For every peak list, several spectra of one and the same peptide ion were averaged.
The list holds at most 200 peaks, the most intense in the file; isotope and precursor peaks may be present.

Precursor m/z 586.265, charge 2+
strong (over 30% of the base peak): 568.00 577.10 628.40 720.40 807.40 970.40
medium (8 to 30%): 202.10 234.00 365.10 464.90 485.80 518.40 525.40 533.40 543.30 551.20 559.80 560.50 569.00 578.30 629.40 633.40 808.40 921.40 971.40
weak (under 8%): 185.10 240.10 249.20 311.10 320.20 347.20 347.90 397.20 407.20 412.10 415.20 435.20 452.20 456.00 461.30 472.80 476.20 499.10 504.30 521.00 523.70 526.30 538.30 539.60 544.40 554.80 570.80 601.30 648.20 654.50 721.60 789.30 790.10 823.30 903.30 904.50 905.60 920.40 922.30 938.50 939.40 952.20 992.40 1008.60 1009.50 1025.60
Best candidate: SNYSSDGNISK (prob. 0.99)
Mods: none
Molecular formula: C47H74N14O21
Calculated monoisotopic mass: 1170.5153 Da
Protein's organism: Schizosaccharomyces pombe
Order not fixed by the main ion series: S1-N2, N8-I9
Matched peaks: 185.10 = b2-NH3; 202.10 = b2; 234.00 = y2; 365.10 = b3; 435.20 = b4-NH3; 452.20 = b4; 461.30 = y4; 485.80 = y9²⁺; 518.40 = y5; 577.10 = prec-H2O²⁺; 633.40 = y6; 720.40 = y7; 721.60 = y7+i; 789.30 = y8-H2O; 807.40 = y8; 808.40 = y8+i; 920.40 = b9-H2O; 921.40 = b9-NH3; 922.30 = b9-NH3+i; 938.50 = b9; 939.40 = b9+i; 970.40 = y9; 971.40 = y9+i; 1025.60 = b10

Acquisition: The sample derives from Schizosaccharomyces pombe. Fragmentation was carried out by CID. The fragment scans are low resolution (about ±0.5 m/z).